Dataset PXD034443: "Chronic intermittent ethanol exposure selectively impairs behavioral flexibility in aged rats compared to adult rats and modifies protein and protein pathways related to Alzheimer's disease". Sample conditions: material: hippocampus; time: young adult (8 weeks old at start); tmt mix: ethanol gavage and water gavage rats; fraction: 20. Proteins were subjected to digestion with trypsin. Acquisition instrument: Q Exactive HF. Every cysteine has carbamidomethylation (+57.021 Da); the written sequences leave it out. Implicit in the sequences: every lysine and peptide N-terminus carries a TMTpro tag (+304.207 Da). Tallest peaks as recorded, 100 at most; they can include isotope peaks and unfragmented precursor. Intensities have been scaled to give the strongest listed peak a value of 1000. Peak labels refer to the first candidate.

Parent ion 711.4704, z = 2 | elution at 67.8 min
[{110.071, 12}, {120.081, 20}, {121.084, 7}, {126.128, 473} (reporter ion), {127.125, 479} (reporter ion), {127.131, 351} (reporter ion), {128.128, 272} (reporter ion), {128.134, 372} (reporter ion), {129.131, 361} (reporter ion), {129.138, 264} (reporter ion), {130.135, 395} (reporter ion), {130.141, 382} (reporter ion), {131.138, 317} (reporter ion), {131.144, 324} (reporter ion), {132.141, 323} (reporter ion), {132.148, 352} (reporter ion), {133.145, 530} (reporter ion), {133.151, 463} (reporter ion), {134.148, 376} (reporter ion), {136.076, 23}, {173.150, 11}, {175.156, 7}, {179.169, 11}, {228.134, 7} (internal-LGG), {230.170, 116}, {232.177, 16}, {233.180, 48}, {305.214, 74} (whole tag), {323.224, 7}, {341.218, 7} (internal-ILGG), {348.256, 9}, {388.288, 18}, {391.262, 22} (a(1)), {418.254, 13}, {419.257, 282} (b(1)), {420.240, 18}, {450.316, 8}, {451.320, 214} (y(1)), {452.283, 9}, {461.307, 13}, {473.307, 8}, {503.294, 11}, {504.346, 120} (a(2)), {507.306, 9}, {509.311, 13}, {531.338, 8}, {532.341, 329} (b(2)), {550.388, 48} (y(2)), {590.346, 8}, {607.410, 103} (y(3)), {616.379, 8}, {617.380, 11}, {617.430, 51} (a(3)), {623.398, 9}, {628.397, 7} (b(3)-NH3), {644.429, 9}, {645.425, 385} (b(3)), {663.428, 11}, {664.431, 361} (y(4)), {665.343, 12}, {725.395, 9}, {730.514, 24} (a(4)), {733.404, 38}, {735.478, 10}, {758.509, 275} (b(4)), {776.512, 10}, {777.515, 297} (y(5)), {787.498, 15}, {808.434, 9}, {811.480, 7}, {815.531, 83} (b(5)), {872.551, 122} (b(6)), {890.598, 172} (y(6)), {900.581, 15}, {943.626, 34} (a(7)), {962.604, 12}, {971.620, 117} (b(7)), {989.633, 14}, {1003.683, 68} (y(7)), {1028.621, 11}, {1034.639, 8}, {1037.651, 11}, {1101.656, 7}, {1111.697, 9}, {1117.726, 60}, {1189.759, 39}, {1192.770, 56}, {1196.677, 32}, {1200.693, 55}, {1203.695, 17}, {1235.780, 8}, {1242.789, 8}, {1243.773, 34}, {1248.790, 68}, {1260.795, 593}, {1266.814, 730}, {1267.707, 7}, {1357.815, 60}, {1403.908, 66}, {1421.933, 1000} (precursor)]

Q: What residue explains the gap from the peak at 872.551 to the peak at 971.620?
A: A residue mass of 99.068, that of valine (V), matches the observed gap of 99.069.

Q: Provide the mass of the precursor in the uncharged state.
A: From (m/z − 1.00728) × 2 we get 1420.926 Da.

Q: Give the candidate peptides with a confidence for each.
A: NIILGGVK
Reliability: confident, 99%
Alternative assignments: -

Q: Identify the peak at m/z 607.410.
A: Assignment for m/z 607.410: y(3), i.e. the last 3 residues (GVK), charge 1+.

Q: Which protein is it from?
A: Ubiquitin-like modifier-activating enzyme 1 (Uba1, Q5U300), residues 90 to 97 (not unique: other genes encoding it, 3).